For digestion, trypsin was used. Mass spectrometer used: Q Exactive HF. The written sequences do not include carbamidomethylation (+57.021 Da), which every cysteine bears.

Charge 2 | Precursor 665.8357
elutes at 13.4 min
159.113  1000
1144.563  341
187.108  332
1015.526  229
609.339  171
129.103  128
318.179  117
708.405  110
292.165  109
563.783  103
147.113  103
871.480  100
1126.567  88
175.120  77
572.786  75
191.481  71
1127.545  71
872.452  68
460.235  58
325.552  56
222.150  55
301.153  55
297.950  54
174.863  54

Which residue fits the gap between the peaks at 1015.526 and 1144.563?
A residue mass of 129.043, that of glutamate (E), matches the observed gap of 129.037.

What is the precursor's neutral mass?
1329.657 Da. Working: subtract the proton mass 1.00728 from the m/z, then multiply by 2.

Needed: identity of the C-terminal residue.
K, lysine.

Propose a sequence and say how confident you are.
1) SVEGSYVYKGNK (almost certain, 99%)

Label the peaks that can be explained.
129.10 (y1-18), 147.11 (y1), 159.11 (a2), 187.11 (b2), 292.17 (int. YK), 301.15 (y3-17), 318.18 (y3), 563.78 (y10-18(2+)), 572.79 (y10(2+)), 609.34 (y5), 708.41 (y6), 871.48 (y7), 1015.53 (y9), 1126.57 (y10-18), 1127.55 (y10-17), 1144.56 (y10)

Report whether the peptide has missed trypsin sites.
Missed cleavages: 1; C-terminal to K9.

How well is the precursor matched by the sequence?
That is an error of +0.3 ppm, since the calculated m/z is 665.8355.

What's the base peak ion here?
The ion a2 gives the peak at m/z 159.113; it corresponds to the first 2 residues (SV), charge 1+, minus CO.